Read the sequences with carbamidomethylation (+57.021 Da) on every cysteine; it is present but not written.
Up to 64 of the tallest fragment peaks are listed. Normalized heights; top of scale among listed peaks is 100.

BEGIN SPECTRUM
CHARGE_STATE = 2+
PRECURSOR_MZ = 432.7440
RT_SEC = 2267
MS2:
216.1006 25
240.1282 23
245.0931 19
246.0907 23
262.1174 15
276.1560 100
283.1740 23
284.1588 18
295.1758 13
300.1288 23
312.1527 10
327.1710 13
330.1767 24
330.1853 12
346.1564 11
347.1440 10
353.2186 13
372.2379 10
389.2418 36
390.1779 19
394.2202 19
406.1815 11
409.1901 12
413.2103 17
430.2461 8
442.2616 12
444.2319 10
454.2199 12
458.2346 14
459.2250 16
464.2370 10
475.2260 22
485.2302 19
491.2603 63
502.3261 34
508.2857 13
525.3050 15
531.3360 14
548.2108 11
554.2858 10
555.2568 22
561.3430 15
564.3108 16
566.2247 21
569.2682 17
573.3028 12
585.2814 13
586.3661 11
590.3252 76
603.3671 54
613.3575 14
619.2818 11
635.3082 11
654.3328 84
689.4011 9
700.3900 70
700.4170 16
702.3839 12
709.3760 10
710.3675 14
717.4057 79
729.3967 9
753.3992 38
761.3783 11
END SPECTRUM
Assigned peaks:
y2 +EK 276.1560
y3 +L 389.2418
y4 +L 502.3261
y5 +T 603.3671
y6 +N 717.4057
b2 +FN 262.1174
y6-NH3 700.3900
b2-NH3 245.0931
b4-H2O 458.2346
b4-NH3 459.2250
Leading candidate: FNTLLEK
Probability: 99%
Chemical formula: C40H65N9O12; Precursor mass error: -2.1 ppm; Share of listed intensity explained: 31%; Bonds covered: 5 of 6; Source protein: ATP-dependent zinc metalloprotease FtsH (ftsH, A5FGN4); Species: Flavobacterium johnsoniae; Precursor neutral mass: 863.473 Da

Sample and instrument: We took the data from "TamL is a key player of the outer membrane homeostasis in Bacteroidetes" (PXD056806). Sample source (organism): Flavobacterium johnsoniae. Outer membrane or OMV proteins digested by FASP with trypsin; nanoLC (C18 Aurora 25 cm, 60 min gradient) on timsTOF Pro with DDA-PASEF. The sample: medium: CYE medium. Proteolytic enzyme: trypsin. MS/MS acquired on timsTOF Pro.